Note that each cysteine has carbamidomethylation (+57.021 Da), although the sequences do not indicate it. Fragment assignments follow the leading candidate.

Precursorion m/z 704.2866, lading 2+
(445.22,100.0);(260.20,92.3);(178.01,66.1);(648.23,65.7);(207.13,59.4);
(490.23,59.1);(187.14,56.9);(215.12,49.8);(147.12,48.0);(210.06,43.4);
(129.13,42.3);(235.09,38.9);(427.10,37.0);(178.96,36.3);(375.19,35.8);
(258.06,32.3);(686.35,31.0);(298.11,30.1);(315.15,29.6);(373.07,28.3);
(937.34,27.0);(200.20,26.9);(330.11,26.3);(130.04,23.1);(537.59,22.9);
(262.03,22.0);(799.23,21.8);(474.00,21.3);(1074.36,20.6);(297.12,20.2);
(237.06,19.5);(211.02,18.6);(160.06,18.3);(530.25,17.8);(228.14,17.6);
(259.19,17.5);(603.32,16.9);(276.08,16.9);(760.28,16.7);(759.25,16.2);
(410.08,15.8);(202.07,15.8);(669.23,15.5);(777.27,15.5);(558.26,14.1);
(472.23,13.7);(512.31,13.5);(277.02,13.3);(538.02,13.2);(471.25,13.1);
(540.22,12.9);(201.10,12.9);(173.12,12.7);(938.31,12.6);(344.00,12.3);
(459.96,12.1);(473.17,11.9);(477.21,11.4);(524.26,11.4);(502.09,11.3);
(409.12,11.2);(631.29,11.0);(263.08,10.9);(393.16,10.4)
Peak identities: y5 = 648.23, a2 = 207.13, y1 = 147.12, y1-H2O = 129.13, b2 = 235.09, y3-H2O = 373.07, y7 = 937.34, y8 = 1074.36, y2 = 276.08, b6 = 760.28, y6-H2O = 759.25, y6 = 777.27, b4 = 471.25, y7 iso1 = 938.31, b5 = 631.29
Match: SFVHCEPCDEK
Conf.: 0.99
PTMs: only the fixed ones | Chemical formula: C58H86N16O21S2 | Mass error: -0.6 ppm | Bond coverage: 7 of 10 | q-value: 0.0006 | Cleavage: one end was not made by the enzyme

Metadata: Proteins were subjected to digestion with trypsin. Spectra were acquired by HCD fragmentation. Low-resolution MS/MS; allow 0.5 m/z on fragment masses.